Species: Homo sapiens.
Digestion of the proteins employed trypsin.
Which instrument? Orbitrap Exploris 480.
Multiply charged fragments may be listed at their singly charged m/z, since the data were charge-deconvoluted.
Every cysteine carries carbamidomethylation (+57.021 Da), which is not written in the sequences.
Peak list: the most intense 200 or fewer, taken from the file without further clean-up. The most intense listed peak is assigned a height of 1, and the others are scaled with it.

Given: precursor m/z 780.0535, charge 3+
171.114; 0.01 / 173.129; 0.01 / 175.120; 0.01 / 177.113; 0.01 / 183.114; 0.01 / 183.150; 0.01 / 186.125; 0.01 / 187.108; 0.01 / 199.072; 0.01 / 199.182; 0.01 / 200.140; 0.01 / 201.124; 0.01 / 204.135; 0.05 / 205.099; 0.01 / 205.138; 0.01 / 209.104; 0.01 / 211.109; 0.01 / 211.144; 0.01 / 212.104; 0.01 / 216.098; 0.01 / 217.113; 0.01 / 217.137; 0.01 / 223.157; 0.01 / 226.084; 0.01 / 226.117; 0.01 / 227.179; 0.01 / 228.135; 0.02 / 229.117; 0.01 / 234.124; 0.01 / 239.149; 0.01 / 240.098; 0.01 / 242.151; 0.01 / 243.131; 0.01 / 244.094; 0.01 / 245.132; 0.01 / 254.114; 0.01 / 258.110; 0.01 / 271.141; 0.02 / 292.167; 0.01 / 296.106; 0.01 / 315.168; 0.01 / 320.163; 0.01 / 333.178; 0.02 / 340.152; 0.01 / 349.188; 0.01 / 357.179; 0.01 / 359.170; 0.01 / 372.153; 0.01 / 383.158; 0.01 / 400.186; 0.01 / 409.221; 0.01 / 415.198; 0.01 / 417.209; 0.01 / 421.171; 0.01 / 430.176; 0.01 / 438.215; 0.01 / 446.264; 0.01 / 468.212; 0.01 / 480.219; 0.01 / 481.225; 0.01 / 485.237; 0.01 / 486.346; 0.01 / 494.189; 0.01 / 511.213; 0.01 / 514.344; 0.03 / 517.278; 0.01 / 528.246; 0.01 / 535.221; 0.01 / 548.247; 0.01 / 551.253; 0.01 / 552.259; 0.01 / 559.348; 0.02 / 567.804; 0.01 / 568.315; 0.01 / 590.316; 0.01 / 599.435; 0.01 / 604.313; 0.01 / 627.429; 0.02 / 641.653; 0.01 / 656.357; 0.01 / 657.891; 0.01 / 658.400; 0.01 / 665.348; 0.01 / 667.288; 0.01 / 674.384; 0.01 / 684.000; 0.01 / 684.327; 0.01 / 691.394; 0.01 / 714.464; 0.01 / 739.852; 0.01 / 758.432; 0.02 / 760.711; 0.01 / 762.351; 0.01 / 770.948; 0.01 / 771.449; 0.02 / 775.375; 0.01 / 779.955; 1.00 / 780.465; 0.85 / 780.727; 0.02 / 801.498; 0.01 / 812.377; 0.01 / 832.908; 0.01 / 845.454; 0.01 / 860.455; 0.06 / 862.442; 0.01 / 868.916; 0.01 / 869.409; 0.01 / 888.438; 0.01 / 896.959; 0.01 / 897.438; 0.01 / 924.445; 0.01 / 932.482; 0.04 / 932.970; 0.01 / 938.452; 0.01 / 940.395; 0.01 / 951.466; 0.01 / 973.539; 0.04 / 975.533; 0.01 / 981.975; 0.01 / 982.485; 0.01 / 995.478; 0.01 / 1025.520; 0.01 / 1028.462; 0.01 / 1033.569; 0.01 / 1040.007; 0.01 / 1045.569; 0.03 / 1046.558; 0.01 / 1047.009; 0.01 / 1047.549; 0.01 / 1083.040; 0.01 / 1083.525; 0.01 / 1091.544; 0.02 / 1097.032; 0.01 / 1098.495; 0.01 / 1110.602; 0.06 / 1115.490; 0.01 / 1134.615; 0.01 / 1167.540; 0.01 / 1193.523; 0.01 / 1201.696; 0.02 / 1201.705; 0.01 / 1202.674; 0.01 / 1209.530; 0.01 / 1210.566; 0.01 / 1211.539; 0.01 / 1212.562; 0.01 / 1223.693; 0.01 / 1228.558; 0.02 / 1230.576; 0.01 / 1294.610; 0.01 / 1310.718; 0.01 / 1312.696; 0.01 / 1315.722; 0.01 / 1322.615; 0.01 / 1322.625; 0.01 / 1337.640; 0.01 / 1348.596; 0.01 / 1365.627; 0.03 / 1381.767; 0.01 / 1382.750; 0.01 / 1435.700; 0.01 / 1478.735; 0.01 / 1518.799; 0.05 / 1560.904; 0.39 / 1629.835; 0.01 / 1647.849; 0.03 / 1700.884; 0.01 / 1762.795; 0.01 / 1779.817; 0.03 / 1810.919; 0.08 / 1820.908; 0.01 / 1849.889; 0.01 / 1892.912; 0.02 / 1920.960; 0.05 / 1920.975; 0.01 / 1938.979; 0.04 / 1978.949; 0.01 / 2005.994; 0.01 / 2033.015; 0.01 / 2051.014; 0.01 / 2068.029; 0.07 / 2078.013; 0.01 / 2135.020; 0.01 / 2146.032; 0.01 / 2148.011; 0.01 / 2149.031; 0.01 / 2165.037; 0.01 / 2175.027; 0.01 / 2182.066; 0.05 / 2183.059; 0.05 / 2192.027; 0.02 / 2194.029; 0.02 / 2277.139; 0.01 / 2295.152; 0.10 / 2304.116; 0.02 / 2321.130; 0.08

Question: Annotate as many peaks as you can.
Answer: y2 +GK at 204.135; y3 +E at 333.178; y4 +L at 446.264; y5 +L at 559.348; y6 +D at 674.384; y7 +W at 860.455; y8 +L at 973.539; y9 +H at 1110.602; y10 +I at 1223.693; y11 +S at 1310.718; y12 +A at 1381.767; y13 +H at 1518.799; y14 +E at 1647.849; y15 +Y at 1810.919; y16 +Q at 1938.979; y17 +E at 2068.029; y18 +N at 2182.066; y18^2 at 1091.544; b2 +[Carbamyl]-LN at 271.141; b3 +E at 400.186; b4 +Q at 528.246; b8 at 1028.462; b9 +S at 1115.490; b10 +I at 1228.558; b11 +H at 1365.627; b12 +L at 1478.735; b12^2 at 739.852; b13^2 +W at 832.908; b14 +D at 1779.817; b15 +L at 1892.912; b16 +L at 2005.994; b17 +E at 2135.020; b18 +G at 2192.027; y2-H2O at 186.125; y2-NH3 at 187.108; y3-H2O at 315.168; y6-H2O at 656.357; y14-H2O at 1629.835; y15-H2O^2 at 896.959; y15-NH3^2 at 897.438; y16-H2O at 1920.960; y17-NH3 at 2051.014; y17-H2O^2 at 1025.520; y18-NH3 at 2165.037; y18-NH3^2 at 1083.040; b2-NH3 at 254.114; b3-NH3 at 383.158; b4-NH3 at 511.213; b7-NH3 at 940.395; b10-H2O at 1210.566; b10-NH3 at 1211.539; b11-NH3 at 1348.596; b14-NH3 at 1762.795; b15-NH3^2 at 938.452; b18-NH3 at 2175.027; internal SI-CO at 173.129; internal SI-H2O at 183.114; internal SI at 201.124; internal HA at 209.104; internal NE-CO at 216.098; internal NE-H2O at 226.084; internal DL at 229.117; internal EQ-H2O at 240.098; internal NE at 244.094; internal EQ at 258.110; internal NEQ at 372.153; internal HASI at 409.221; internal LWD at 415.198; internal EQY at 421.171; internal YEH at 430.176; internal HLWD at 552.259; y2+i at 205.138; y18+i at 2183.059

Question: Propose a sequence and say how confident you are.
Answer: [Carbamyl]-LNEQYEHASIHLWDLLEGK
Estimated probability: 0.85
Lower-ranked matches: none of these - 0.15

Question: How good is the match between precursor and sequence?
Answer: Referenced to the computed m/z of 780.0536, the error is -0.1 ppm.